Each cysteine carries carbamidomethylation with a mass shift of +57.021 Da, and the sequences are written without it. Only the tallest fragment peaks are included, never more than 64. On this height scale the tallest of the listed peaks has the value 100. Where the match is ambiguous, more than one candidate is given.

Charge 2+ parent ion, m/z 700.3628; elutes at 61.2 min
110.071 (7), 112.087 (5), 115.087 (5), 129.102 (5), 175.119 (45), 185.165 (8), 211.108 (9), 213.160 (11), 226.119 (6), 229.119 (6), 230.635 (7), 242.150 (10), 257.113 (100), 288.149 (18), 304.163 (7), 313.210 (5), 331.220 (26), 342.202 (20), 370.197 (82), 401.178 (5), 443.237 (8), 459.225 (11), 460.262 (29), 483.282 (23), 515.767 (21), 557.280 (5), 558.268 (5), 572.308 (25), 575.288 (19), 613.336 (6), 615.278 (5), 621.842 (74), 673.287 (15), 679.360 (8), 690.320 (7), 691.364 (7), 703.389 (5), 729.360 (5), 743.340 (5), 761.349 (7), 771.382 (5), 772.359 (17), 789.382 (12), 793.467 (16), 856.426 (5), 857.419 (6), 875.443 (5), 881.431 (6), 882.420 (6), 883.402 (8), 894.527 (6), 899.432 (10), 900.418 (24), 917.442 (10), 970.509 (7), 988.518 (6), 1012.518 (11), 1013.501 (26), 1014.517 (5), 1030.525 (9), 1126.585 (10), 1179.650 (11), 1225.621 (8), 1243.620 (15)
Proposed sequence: (+42.01)-DVLLQVDDERR
Match confidence: confident, 99%
Alternative assignments: -
Molecular formula: C58H98N18O22
Monoisotopic mass: 1398.7103 Da
Intensity explained: 75%
Cleavages seen: 10 of 10
Interpreted peaks: 175.119 y1 | 331.220 y2 | 460.262 y3 | 575.288 y4 | 690.320 y5 | 789.382 y6 | 917.442 y7 | 459.225 y7^2+ | 1030.525 y8 | 515.767 y8^2+ | 572.308 y9^2+ | 621.842 y10^2+ | 257.113 b2 | 370.197 b3 | 483.282 b4 | 313.210 y2-18 | 443.237 y3-17 | 557.280 y4-18 | 558.268 y4-17 | 673.287 y5-17 | 772.359 y6-17 | 899.432 y7-18 | 900.418 y7-17 | 1012.518 y8-18 | 1013.501 y8-17 | 1126.585 y9-17 | 229.119 a2 | 342.202 a3 | 185.165 VL-28 internal | 213.160 VL internal | 242.150 LQ internal | 401.178 DER internal | 112.087 imm. R-17

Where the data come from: Sample from Homo sapiens. Recorded for this sample: clinical group: histologically normal; time: adult; material: platelets; extract: SDS-PAGE gel protein fractionation; method: gel fractionation, LTQ Orbitrap Elite; fraction: 02. Digestion protease: trypsin. Acquired with HCD fragmentation.